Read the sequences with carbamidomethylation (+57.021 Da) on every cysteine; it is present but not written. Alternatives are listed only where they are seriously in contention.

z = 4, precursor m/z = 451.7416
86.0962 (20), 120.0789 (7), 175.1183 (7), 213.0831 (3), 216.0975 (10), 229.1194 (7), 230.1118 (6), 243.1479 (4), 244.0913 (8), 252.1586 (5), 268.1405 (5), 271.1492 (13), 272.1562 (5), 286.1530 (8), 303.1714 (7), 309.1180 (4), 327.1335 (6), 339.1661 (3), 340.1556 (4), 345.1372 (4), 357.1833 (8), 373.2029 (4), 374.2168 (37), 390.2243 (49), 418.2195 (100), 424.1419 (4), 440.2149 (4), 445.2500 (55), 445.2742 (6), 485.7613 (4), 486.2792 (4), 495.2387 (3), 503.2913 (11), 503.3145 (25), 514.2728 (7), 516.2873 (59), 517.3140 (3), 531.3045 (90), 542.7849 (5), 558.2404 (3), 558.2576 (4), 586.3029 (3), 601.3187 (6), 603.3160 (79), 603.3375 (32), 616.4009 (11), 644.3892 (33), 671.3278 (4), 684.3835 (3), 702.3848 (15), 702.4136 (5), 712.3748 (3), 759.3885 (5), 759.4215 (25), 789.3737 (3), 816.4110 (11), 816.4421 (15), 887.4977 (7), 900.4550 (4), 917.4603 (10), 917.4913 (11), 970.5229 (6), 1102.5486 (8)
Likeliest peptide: RNFILDQTNVSAAAQR
Certainty: 0.99
Mods: none
Chemical formula: C76H126N26O25
Share of listed intensity explained: 77%
Neutral mass: 1802.937 Da
Matched peaks: 86.0962: imm L/I, 120.0789: imm F, 175.1183: y1, 216.0975: int TN, 229.1194: int LD, 230.1118: int QT, 244.0913: int DQ, 271.1492: b2, 286.1530: y2-NH3, 345.1372: int DQT, 357.1833: y3-NH3, 374.2168: y3, 390.2243: a3, 418.2195: b3, 445.2500: y4, 485.7613: b8-H2O++, 514.2728: b4-NH3, 516.2873: y5, 531.3045: b4, 542.7849: b9-H2O++, 586.3029: y6-NH3, 601.3187: b10++, 603.3160: y6, 644.3892: b5, 684.3835: y7-H2O, 702.3848: y7, 759.4215: b6, 816.4421: y8, 900.4550: y9-NH3, 917.4913: y9, 970.5229: b8-H2O, 1102.5486: b9

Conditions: Taxon: Homo sapiens. Sample conditions: material: induced pluripotent stem cells; strain: 32R1-P32. The peptides result from digestion with trypsin. The mass spectrometer was TripleTOF 5600.